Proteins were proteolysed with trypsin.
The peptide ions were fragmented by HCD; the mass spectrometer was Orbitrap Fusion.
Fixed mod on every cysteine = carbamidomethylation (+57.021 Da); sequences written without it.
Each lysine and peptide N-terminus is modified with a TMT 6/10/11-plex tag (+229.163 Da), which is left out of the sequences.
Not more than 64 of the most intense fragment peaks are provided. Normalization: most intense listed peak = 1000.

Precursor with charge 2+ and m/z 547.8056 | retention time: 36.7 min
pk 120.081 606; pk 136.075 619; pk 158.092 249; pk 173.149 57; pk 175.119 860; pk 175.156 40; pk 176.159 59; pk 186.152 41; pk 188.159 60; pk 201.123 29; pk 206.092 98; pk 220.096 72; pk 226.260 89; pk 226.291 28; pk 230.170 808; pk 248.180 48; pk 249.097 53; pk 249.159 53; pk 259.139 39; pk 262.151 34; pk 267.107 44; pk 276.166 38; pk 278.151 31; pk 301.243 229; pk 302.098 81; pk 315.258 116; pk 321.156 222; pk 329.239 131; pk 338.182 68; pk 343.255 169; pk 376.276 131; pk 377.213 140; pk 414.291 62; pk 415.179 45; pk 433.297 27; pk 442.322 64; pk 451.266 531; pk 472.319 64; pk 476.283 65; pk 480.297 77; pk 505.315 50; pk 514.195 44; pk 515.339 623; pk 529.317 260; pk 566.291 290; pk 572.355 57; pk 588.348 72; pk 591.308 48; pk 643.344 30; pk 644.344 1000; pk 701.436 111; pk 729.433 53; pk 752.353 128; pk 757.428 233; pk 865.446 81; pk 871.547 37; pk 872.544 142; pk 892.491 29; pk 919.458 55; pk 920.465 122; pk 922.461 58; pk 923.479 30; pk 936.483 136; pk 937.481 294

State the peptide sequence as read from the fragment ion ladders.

The precursor m/z of 547.8056 at charge 2+ translates to a neutral mass of 1093.597 Da.

Starting from water plus a proton (19.018), the y series reads from the C-terminus:
y1 175.119: +156.101 = R
y2 338.182: +163.063 = Y
y3 451.266: +113.084 = L/I
y4 566.291: +115.025 = D
y ion 752.353: +186.062 = maybe W, or A + D, or E + G; order not shown
Difference between MH+ and the last y ion: 342.25 = L/I with the terminal +229.16

b series, reading in from the N-terminus, initial value a proton (1.007):
b1 343.255: +342.248 = L/I with the terminal +229.16
b2 414.291: +71.036 = A
b3 529.317: +115.026 = D
b4 644.344: +115.027 = D
b5 757.428: +113.084 = L/I
Between the last b ion and the whole peptide (MH+ - H2O): 319.17 = maybe R + Y; order not shown

The peptide LADDLYR is the match, with a theoretical mass of 1093.597 Da. The steps do not tell L from I, so the letters chosen there are not shown by the ladders.

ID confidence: high, 99%
Annotated peaks:
175.119,y1 +R
338.182,y2 +Y
451.266,y3 +L
566.291,y4 +D
752.353,y6 +AD
343.255,b1 +L
414.291,b2 +A
529.317,b3 +D
644.344,b4 +D
757.428,b5 +L
158.092,y1-NH3
321.156,y2-NH3
315.258,a1
729.433,a5
302.098,internal ADD
415.179,internal ADDL
136.075,immonium Y
230.170,tag ion